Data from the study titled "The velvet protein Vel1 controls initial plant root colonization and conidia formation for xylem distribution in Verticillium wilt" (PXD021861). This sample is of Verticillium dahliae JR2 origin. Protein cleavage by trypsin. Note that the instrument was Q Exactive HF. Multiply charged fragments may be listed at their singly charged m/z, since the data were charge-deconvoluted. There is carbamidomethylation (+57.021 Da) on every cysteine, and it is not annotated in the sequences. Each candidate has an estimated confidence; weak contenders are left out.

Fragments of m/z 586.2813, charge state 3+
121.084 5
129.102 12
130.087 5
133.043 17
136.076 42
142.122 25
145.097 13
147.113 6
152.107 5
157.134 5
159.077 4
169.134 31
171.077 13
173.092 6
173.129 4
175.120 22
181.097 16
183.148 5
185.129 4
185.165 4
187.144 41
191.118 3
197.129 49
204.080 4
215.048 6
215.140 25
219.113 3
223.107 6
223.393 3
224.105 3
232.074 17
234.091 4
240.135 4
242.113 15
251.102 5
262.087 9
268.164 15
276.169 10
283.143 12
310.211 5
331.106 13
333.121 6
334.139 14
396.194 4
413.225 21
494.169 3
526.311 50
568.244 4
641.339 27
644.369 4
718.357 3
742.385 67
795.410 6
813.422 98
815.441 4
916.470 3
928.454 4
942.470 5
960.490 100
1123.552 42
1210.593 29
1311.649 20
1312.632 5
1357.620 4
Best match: ITACTSYFATDIHTR
ID confidence: secure, 99%
PTMs: only the fixed ones; Precursor error: -1.7 ppm; Backbone bonds with an ion: 12 of 14; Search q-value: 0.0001; Protein: Dienelactone hydrolase domain-containing protein (BJF96_g295, A0A444SB49); Protein positions: 147-161; Species: Verticillium dahliae; Measured neutral mass: 1755.822 Da; Order taken from the database: I1-T2, A3-C4
Fragment matches: C(cam) immonium 133.043 | Y immonium 136.076 | internal TA-CO 145.097 | internal TA 173.092 | y1+ 175.120 | a2+ 187.144 | internal FA-CO 191.118 | b2-H2O+ 197.129 | internal AC-CO 204.080 | b2+ 215.140 | internal FA 219.113 | internal SY-CO 223.107 | internal AC 232.074 | internal CT-CO 234.091 | internal SY 251.102 | internal CT 262.087 | b3-H2O+ 268.164 | y2+ 276.169 | internal TAC 333.121 | y3-NH3+ 396.194 | y3+ 413.225 | y4+ 526.311 | y5+ 641.339 | y6+ 742.385 | y7-H2O+ 795.410 | y7+ 813.422 | y8-H2O+ 942.470 | y8+ 960.490 | y9+ 1123.552 | y10+ 1210.593 | y11+ 1311.649